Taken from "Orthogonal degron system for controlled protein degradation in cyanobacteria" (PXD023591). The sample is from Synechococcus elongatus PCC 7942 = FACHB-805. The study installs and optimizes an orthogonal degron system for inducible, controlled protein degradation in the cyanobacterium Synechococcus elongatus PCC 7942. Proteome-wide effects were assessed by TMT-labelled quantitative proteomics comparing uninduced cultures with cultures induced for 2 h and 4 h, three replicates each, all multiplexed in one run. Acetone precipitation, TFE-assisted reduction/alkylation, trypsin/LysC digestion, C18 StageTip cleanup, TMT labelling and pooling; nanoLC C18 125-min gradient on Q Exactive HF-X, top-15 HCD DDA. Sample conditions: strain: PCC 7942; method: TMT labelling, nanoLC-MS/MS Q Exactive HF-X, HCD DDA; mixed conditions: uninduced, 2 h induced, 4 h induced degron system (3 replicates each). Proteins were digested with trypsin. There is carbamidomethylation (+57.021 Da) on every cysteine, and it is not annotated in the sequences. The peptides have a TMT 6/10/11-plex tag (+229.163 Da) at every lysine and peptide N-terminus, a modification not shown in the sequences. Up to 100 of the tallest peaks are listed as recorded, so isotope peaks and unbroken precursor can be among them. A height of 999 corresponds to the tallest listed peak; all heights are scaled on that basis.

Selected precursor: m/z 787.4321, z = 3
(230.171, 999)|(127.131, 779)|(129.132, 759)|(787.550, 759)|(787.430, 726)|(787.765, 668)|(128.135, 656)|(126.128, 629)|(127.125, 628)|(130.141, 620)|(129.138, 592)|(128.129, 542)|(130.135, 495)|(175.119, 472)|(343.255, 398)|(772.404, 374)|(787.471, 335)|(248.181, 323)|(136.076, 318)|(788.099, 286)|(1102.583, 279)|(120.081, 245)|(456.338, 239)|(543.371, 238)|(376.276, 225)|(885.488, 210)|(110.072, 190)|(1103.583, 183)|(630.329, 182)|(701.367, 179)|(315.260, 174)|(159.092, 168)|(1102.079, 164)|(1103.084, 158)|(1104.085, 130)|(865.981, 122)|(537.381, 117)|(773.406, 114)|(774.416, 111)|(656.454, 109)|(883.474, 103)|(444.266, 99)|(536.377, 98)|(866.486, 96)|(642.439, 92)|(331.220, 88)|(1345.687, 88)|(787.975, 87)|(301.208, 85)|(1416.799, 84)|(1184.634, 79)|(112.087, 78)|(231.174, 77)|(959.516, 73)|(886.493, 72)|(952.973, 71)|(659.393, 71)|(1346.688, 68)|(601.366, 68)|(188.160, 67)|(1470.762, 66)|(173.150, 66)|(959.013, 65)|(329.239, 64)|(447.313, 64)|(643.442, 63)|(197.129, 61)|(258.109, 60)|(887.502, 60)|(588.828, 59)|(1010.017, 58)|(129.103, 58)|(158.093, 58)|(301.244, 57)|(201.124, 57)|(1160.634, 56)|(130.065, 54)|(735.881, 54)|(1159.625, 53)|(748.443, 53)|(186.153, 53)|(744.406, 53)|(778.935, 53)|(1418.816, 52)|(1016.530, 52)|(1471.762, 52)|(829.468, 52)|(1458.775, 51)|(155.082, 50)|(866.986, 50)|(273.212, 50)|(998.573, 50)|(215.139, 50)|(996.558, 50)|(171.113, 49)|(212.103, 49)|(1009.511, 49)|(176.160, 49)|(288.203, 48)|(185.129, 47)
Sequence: VDADAALLGEYIAQQLERR
How sure: almost certain, 99%
PTMs: only the fixed ones | Formula: C100[13C]4H171N28[15N]O33 | Observed mass: 2359.274 Da
Ions assigned:
y1: 175.12
y2: 331.22
y6: 829.47
y9++: 588.83
y15++: 865.98
y17++: 959.01
y18++: 1016.53
b1: 329.24
b2: 444.27
b4: 630.33
b5: 701.37
b6: 772.40
b7: 885.49
b8: 998.57
b10: 1184.63
y1-NH3: 158.09
y7-NH3: 883.47
y8-NH3: 996.56
y9-NH3: 1159.63
y11-NH3: 1345.69
y12-NH3: 1458.78
a1: 301.24
a6: 744.41
precursor+++: 787.43
int ADA: 258.11
immonium R-NH3: 112.09
immonium Y: 136.08
intact tag: 230.17
tag reporter: 126.13
tag reporter: 127.13
tag reporter: 127.13
tag reporter: 128.13
tag reporter: 128.14
tag reporter: 129.13
tag reporter: 129.14
tag reporter: 130.14
tag reporter: 130.14
intact tag 13C: 231.17
b6 13C: 773.41
precursor+++ 13C: 787.77
precursor+++ 13C2: 788.10
y15++ 13C: 866.49
y15++ 13C2: 866.99
b7 13C: 886.49
b7 13C2: 887.50
y17++ 13C: 959.52
y9-NH3 13C: 1160.63
y11-NH3 13C: 1346.69